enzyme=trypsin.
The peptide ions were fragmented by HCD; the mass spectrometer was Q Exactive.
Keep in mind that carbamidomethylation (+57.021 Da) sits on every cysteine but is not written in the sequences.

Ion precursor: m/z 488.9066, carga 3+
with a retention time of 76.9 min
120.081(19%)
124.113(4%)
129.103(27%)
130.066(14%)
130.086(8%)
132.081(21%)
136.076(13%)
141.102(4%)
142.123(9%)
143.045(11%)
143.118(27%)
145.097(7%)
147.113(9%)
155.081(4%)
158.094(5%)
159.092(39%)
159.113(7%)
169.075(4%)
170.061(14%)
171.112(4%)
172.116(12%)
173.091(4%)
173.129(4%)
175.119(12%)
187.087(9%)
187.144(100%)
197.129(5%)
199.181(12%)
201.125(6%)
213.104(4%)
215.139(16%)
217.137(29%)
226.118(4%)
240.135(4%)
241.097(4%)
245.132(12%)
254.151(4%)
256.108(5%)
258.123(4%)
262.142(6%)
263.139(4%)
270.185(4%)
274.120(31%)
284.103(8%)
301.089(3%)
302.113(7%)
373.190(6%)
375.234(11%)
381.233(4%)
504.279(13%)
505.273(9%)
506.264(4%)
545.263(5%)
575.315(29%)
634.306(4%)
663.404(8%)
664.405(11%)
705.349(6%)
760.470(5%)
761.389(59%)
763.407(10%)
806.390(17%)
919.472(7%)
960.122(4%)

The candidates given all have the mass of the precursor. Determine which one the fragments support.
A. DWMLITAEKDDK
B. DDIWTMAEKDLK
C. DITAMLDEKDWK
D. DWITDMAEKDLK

Choice A, DWMLITAEKDDK. b and y ions that find a matching peak: 7 for A, 1 for B, 2 for C and 2 for D.

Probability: 98%
Fragment annotation: y1 at 147.113; y2 at 262.142; y5 at 634.306; y6 at 705.349; y7 at 806.390; y8 at 919.472; b2 at 302.113; y1-H2O at 129.103; y1-NH3 at 130.086; b2-H2O at 284.103; a2 at 274.120; immonium W at 159.092